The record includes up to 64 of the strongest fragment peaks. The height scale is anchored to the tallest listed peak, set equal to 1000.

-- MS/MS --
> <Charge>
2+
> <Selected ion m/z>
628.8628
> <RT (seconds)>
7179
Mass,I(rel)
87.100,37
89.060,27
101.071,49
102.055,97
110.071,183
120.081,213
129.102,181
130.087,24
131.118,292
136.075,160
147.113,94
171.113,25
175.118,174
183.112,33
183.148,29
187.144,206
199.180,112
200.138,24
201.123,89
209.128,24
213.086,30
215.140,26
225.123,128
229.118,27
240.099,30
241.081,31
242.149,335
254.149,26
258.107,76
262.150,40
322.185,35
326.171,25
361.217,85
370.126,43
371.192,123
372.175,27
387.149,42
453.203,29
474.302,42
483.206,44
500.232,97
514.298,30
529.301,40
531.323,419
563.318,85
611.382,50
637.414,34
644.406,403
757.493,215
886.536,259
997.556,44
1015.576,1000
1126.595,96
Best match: IQEEILGLVSR
Probability correct: 0.99
Next best: -
Modified residues: none | Chemical formula: C55H97N15O18 | Calculated mass: 1255.7136 Da | Backbone bonds with an ion: 9 of 10 | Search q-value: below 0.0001 | Stretches of unproven order: I1-Q2
Matched peaks: 101.071 imm(Q); 102.055 imm(E); 171.113 internal-LG; 175.118 y1; 225.123 b2-NH3; 240.099 internal-QE-H2O; 242.149 b2; 258.107 internal-QE; 262.150 y2; 361.217 y3; 371.192 b3; 372.175 internal-EEI; 387.149 internal-QEE; 474.302 y4; 483.206 b4-NH3; 500.232 b4; 514.298 y5-NH3; 531.323 y5; 563.318 y10-H2O++; 644.406 y6; 757.493 y7; 886.536 y8; 997.556 y9-H2O; 1015.576 y9

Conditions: Sampled organism(s): Saccharomyces cerevisiae. Experimental condition: material: whole cell lysate, affinity pulldown eluate; medium: YPD; time: mid-exponential phase. Cleaved with trypsin. Data were collected on Q Exactive.